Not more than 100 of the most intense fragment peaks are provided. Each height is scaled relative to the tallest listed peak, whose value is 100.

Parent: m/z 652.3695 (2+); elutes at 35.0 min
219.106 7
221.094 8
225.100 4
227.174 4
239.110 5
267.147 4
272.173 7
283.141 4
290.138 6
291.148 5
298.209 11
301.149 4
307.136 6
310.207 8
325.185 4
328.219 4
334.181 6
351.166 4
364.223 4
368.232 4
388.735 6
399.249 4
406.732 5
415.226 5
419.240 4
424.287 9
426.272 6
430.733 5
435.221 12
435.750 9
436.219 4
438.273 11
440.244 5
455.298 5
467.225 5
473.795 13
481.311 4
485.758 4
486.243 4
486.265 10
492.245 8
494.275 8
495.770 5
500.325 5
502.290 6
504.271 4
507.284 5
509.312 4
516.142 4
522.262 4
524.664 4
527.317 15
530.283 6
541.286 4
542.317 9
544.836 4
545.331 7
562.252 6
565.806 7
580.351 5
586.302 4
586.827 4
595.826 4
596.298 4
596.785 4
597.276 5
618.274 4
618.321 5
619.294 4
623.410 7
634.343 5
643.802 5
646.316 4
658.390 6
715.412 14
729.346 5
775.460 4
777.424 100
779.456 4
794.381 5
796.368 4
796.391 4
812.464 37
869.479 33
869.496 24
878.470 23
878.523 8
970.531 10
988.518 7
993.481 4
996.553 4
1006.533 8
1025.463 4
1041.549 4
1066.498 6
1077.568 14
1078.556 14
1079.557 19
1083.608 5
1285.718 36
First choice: LLAQTPSVTFAR (prob. 99%)
Mods: none; Molecular formula: C59H98N16O17; Calculated monoisotopic mass: 1302.7296 Da; Precursor mass error: -3.9 ppm; Bond coverage: 6 of 11; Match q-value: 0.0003; Source protein: Vitamin B12 receptor (CCNA_01826, A0A0H3C7I0); Species: Caulobacter vibrioides; Order not fixed by the main ion series: P6-V8, T9-R12
Peak annotations:
- b2, 227.17
- AQT-H2O internal, 283.14
- b3, 298.21
- AQT internal, 301.15
- b4, 426.27
- y8-H2O++, 430.73
- SVTF internal, 435.22
- y4, 494.28
- b5-H2O, 509.31
- b5, 527.32
- y10-H2O++, 530.28
- y11-H2O++, 586.83
- y11++, 595.83
- y7, 777.42
- y8, 878.47
- y9-H2O, 988.52
- y9, 1006.53
- b10-NH3, 1041.55
- y10, 1077.57

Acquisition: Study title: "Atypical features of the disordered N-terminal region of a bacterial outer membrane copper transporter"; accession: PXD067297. The material is from Caulobacter vibrioides NA1000. Recorded for this sample: strain: NA1000; medium: PYE. Digestion of the proteins employed trypsin. The spectra were recorded on timsTOF Pro.